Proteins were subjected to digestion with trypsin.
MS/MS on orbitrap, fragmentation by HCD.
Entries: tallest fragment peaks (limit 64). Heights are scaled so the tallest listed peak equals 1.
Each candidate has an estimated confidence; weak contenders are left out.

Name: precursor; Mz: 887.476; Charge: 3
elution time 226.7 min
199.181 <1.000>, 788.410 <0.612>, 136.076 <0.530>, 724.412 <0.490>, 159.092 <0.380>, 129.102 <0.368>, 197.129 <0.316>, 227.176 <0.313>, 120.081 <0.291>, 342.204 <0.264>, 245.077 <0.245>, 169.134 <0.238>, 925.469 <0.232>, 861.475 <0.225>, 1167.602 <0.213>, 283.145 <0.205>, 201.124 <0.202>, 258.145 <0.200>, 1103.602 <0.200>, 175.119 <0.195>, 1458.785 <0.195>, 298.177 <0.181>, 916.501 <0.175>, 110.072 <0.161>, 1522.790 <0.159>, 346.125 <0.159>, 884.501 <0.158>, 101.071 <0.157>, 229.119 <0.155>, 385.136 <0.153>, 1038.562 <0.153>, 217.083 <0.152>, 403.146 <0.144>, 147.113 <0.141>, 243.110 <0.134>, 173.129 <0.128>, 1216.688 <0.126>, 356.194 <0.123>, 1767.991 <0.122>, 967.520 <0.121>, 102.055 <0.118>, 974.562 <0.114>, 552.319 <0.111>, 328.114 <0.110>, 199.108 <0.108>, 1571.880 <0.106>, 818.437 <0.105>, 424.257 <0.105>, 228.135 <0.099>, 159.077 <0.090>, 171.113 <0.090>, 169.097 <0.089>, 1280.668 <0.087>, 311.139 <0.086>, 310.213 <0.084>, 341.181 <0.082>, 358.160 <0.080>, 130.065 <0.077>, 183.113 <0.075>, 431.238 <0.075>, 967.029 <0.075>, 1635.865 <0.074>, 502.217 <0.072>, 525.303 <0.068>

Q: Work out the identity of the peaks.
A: 101.071 = Imm-Q, 102.055 = Imm-E, 110.072 = Imm-H, 175.119 = y1+, 199.181 = a2+, 227.176 = b2+, 258.145 = internal-TGV, 298.177 = internal-VTP, 310.213 = internal-PVI, 328.114 = internal-DET-H2O, 342.204 = b3+, 346.125 = internal-DET, 356.194 = internal-INQ, 358.160 = internal-IDE, 403.146 = internal-DETG, 424.257 = internal-PVIN, 431.238 = y3+, 552.319 = internal-PVINQ, 724.412 = y6-CH4SO+, 788.410 = y6+, 818.437 = y13++, 861.475 = y7-CH4SO+, 884.501 = y15-CH4SO++, 916.501 = y15++, 925.469 = y7+, 967.029 = y16++, 974.562 = y8-CH4SO+, 1038.562 = y8+, 1103.602 = y9-CH4SO+, 1167.602 = y9+, 1216.688 = y10-CH4SO+, 1280.668 = y10+, 1458.785 = y12-CH4SO+, 1522.790 = y12+, 1571.880 = y13-CH4SO+, 1635.865 = y13+, 1767.991 = y15-CH4SO+

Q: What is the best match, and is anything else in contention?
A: {"LIDETGVTPVINQIELHPLM[Oxidation]QQR": 0.99}

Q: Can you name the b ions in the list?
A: b2 and b3.